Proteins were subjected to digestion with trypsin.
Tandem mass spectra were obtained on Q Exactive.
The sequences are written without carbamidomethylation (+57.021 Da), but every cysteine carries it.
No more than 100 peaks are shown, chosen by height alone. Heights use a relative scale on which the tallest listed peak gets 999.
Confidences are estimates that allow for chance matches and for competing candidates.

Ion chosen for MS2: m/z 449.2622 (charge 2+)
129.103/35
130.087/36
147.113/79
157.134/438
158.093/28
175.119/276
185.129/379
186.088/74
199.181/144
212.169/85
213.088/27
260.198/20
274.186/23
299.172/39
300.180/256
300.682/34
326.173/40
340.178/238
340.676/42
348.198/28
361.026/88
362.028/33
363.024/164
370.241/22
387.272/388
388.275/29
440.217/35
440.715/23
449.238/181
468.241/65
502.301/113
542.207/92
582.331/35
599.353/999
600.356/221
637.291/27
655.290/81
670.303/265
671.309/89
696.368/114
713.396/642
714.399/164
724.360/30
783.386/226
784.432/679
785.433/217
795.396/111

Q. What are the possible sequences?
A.
1) IANPDLVR 0.99

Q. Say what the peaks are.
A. {"157.134": "a2", "158.093": "y1-NH3", "175.119": "y1", "185.129": "b2", "186.088": "int. AN", "213.088": "int. PD", "274.186": "y2", "299.172": "b3", "300.180": "y5++", "300.682": "y5++ M+1", "326.173": "int. PDL", "348.198": "y6-H2O++", "370.241": "y3-NH3", "387.272": "y3", "388.275": "y3 M+1", "440.217": "int. NPDL", "502.301": "y4", "582.331": "y5-NH3", "599.353": "y5", "600.356": "y5 M+1", "696.368": "y6-NH3", "713.396": "y6", "714.399": "y6 M+1", "784.432": "y7", "785.433": "y7 M+1"}